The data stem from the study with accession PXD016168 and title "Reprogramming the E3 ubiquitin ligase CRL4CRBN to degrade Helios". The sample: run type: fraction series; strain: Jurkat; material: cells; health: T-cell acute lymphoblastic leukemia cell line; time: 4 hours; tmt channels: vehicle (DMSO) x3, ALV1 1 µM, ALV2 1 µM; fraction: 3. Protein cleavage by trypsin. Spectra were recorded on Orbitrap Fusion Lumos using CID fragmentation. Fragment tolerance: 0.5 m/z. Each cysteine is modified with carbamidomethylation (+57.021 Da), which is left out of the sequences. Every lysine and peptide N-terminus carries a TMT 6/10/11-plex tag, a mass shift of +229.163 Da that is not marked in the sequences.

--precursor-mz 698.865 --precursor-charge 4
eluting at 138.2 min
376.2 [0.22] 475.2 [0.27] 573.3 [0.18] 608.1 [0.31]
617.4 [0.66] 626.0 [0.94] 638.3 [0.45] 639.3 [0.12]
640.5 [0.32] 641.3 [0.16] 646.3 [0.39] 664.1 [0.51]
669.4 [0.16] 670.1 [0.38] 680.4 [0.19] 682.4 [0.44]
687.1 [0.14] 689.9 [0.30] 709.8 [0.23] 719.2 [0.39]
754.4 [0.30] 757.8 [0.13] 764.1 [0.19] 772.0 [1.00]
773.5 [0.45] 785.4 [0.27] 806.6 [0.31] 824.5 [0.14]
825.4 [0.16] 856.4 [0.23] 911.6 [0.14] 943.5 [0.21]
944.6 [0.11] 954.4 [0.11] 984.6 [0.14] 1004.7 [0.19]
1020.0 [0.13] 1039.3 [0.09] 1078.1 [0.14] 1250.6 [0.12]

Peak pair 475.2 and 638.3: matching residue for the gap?
A difference of 163.1 is observed; it matches tyrosine (Y), residue mass 163.1.

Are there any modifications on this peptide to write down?
No, nothing to report.

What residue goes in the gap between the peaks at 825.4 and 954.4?
Difference 129.0, in line with glutamate (E) (residue mass 129.0).

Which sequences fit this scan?
TFYIAEQVSHHPPISAFYVSNR (0.99)

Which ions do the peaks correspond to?
376.2 = y3 | 475.2 = y4 | 626.0 = y11^2 | 638.3 = y5 | 639.3 = y5 13C | 646.3 = b15^3 | 670.1 = b16^3 | 680.4 = y18^3 | 719.2 = b17^3 | 772.0 = b11^2 | 773.5 = b18^3 | 785.4 = y6 | 806.6 = y14^2 | 825.4 = b5 | 856.4 = y7 | 943.5 = y8 | 944.6 = y8 13C | 954.4 = b6 | 984.6 = y17^2 | 1004.7 = b16^2 | 1020.0 = y18^2 | 1078.1 = b17^2 | 1250.6 = y11 or b9-H2O

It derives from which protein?
Oxysterol-binding protein-related protein 8 (OSBPL8, Q9BZF1), residues 505 to 526.

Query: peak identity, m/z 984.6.
m/z 984.6, ion y17^2, the last 17 residues (EQVSHHPPISAFYVSNR), charge 2+.